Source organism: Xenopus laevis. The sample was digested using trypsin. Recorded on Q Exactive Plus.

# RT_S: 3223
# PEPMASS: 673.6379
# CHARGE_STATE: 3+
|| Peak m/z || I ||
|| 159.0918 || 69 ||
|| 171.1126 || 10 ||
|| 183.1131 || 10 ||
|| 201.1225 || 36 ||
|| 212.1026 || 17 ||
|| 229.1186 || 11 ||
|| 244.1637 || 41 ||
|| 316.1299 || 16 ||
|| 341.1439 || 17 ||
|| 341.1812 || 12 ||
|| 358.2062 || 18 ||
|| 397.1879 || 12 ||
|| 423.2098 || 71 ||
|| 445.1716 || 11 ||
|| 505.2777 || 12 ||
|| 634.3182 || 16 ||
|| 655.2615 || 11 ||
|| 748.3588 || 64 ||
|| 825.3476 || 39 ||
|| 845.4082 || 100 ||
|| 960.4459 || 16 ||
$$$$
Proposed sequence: EVWEETDGLDPNEFNPK - secure, 99%
Modifications: none
Chemical formula: C89H127N21O33
Calculated mass: 2017.8905 Da
Mass error: +0.7 ppm
Bonds covered: 8 of 16
Stretches of unproven order: E1-V2, W3-L9, P16-K17
Peak identities:
- 159.0918: immonium W
- 171.1126: int GL
- 201.1225: a2
- 212.1026: int PN
- 229.1186: b2
- 244.1637: y2
- 316.1299: int WE
- 341.1439: int PNE
- 341.1812: y3-NH3
- 358.2062: y3
- 397.1879: b3-H2O
- 423.2098: y7²⁺
- 445.1716: int WEE
- 505.2777: y4
- 634.3182: y5
- 655.2615: b5-H2O
- 748.3588: y6
- 845.4082: y7
- 960.4459: y8